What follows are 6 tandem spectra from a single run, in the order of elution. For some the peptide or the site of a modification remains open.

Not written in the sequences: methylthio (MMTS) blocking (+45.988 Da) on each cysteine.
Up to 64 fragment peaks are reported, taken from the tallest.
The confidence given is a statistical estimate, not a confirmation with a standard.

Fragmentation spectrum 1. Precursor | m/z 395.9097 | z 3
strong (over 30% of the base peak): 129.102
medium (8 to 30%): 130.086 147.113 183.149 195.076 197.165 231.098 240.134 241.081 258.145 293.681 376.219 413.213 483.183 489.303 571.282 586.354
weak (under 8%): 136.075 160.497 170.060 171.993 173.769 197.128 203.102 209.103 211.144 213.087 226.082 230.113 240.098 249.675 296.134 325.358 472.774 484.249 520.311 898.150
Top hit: KLTEKPITQK [90%]
Modifications: none
Monoisotopic mass: 1184.7129 Da
Mass error: -4.7 ppm
Measured neutral mass: 1184.707 Da
Assigned peaks:
y1-H2O+	129.102
y5+	586.354
y3+	376.219
y2-NH3+	258.145
y1+	147.113
y1-NH3+	130.086
y4+	489.303
y5++	293.681
y8++	472.774
b9++	520.311

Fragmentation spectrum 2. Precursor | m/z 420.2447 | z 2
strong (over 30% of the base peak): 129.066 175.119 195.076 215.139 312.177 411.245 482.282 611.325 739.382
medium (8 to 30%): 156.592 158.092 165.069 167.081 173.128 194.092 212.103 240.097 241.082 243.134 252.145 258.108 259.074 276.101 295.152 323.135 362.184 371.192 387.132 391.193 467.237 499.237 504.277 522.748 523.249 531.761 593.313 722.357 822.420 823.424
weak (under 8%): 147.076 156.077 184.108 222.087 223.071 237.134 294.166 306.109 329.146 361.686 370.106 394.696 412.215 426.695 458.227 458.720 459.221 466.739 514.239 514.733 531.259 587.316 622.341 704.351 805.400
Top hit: no peptide assigned
Measured neutral mass: 838.475 Da
Part of the spectrum fits: IEQM[+15.9949]QEAVHR/3 at m/z 419.54, with y1+ 175.119, b2+ 243.134, y2+ 312.177, b3+ 371.192, y3+ 411.245, y4+ 482.282, y5+ 611.325, y6+ 739.382

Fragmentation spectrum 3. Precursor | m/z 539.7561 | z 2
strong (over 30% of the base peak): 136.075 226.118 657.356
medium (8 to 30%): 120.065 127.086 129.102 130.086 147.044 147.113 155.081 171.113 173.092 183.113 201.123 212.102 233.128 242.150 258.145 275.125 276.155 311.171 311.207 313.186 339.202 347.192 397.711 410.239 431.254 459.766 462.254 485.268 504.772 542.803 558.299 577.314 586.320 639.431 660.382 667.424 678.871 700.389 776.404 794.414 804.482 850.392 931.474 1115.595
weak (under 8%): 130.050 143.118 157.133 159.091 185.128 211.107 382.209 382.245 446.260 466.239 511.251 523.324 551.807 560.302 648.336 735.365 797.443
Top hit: EVDSWSVEK [98%]
Modifications: none
Monoisotopic mass: 1077.4979 Da
Mass error: -0.2 ppm
Measured neutral mass: 1077.498 Da
Assigned peaks:
y1+	147.113
y1-H2O+	129.102
y1-NH3+	130.086
a2+	201.123
y2-H2O+	258.145
y2+	276.155
y7+	850.392
y4+	462.254
b2-H2O+	211.107
imm. W	159.091
y6+	735.365
y5+	648.336

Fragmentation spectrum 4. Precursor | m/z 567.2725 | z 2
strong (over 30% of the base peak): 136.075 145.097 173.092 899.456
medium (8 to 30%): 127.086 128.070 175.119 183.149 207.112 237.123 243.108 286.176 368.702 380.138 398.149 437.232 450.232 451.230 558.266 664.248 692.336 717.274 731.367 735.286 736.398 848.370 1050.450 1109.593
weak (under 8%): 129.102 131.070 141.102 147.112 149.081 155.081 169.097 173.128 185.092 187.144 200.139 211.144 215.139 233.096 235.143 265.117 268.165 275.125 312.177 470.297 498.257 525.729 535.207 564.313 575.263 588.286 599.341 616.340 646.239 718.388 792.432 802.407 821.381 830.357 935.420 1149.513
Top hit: no confident match
Measured neutral mass: 1132.530 Da

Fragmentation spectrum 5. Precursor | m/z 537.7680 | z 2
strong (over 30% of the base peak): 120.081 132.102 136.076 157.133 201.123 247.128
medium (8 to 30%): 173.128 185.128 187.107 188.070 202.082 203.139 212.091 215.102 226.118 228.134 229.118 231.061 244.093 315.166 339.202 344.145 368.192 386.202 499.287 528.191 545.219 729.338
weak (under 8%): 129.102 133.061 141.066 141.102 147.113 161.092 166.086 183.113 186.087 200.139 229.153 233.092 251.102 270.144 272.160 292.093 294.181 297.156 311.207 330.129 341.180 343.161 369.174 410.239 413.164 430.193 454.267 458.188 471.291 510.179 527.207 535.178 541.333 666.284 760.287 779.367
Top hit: ALSNLDDVDL [95%]
Modifications: none
Monoisotopic mass: 1073.5241 Da
Mass error: -2.4 ppm
Measured neutral mass: 1073.521 Da
Assigned peaks:
y1+	132.102
y2+	247.128
a2+	157.133
b2+	185.128
y2-H2O+	229.118
int(LSN)	315.166
int(LDD)	344.145
b4+	386.202
b5+	499.287
b7+	729.338
b4-H2O+	368.192
int(DDV)	330.129
a5+	471.291
int(SNLD)	430.193
b4-NH3+	369.174
b3+	272.160
int(NLDD)	458.188
int(LSN-H2O)	297.156
int(NLD)	343.161

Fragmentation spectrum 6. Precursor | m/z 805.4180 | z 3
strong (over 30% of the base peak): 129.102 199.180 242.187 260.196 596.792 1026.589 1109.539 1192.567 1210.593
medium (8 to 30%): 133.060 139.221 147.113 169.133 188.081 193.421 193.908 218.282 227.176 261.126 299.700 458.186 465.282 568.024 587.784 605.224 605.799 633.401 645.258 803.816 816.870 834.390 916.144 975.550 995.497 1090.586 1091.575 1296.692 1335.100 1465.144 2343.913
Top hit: unknown
Measured neutral mass: 2413.232 Da

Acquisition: The sample was obtained from Marchantia polymorpha. Peptides were produced with trypsin as the protease. Mass spectrometer Orbitrap Exploris 480, fragmentation HCD.